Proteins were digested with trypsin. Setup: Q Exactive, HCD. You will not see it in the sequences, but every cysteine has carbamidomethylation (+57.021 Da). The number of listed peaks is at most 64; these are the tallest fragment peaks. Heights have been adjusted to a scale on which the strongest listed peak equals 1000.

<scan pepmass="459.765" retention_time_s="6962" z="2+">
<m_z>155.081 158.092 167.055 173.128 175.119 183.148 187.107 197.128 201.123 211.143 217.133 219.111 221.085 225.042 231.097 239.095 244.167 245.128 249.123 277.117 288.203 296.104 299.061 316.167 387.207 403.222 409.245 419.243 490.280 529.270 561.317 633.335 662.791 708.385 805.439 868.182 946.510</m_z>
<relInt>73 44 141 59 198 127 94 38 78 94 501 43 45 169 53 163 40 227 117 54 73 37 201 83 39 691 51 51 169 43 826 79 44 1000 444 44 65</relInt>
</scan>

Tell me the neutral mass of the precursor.
917.515 Da, i.e. (m/z − 1.00728) × 2.

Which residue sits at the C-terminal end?
It is arginine (R).

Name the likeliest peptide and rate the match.
IPFAAMLR (confident)

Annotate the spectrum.
ion	m/z
y1-NH3	158.092
y1	175.119
a2	183.148
b2	211.143
internal PF-CO	217.133
internal FA	219.111
internal PF	245.128
y2	288.203
internal PFA	316.167
internal AAML	387.207
y7^2	403.222
y3	419.243
y4	490.280
y5	561.317
y6	708.385
y7	805.439

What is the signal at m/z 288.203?
m/z 288.203 represents y2, namely the last 2 residues (LR), charge 1+.